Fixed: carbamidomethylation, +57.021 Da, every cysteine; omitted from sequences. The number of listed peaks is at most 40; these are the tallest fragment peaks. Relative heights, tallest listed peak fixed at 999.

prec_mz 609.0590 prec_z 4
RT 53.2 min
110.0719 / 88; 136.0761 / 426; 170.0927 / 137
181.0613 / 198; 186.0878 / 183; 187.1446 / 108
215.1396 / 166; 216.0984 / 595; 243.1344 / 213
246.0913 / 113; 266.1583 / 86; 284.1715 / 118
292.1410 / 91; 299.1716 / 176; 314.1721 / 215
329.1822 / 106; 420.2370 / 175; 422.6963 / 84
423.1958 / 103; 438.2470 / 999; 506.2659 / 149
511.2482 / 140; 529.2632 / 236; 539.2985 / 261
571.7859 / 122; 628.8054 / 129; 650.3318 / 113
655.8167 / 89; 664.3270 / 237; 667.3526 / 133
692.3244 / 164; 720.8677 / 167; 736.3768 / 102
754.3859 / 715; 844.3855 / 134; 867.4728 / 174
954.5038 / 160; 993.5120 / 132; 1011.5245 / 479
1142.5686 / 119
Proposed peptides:
#1 SQLEAYSTLLANMGSLSQTPGHK (confidence 99%)
PTMs: none
Elemental formula: C104H169N29O36S
Theoretical neutral mass: 2432.2006 Da
Cleavages seen: 16 of 22
From protein: Ataxin-1 (ATXN1, P54253)
Stretches of unproven order: S1-Q2, E4-A5, S7-L9, P20-G21, H22-K23
Ion assignments: 284.1715 -> y2 +HK, 438.2470 -> y4 +PG, 539.2985 -> y5 +T, 667.3526 -> y6 +Q, 754.3859 -> y7 +S, 867.4728 -> y8 +L, 954.5038 -> y9 +S, 1011.5245 -> y10 +G, 506.2659 -> y10++, 1142.5686 -> y11 +M, 571.7859 -> y11++, 628.8054 -> y12++ +N, 664.3270 -> y13++ +A, 720.8677 -> y14++ +L, 216.0984 -> b2 +SQ, 329.1822 -> b3 +L, 529.2632 -> b5 +EA, 692.3244 -> b6 +Y, 420.2370 -> y4-H2O, 650.3318 -> y6-NH3, 736.3768 -> y7-H2O, 993.5120 -> y10-H2O, 655.8167 -> y13-NH3++, 511.2482 -> b5-H2O, 186.0878 -> internal AN, 187.1446 -> internal TL-CO, 215.1396 -> internal TL, 243.1344 -> internal LE, 246.0913 -> internal NM, 292.1410 -> internal PGH, 299.1716 -> internal LAN, 314.1721 -> internal LEA, 110.0719 -> imm H, 136.0761 -> imm Y

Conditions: Sampled organism(s): Homo sapiens. Cleavage enzyme: trypsin. Fragmentation was carried out by HCD.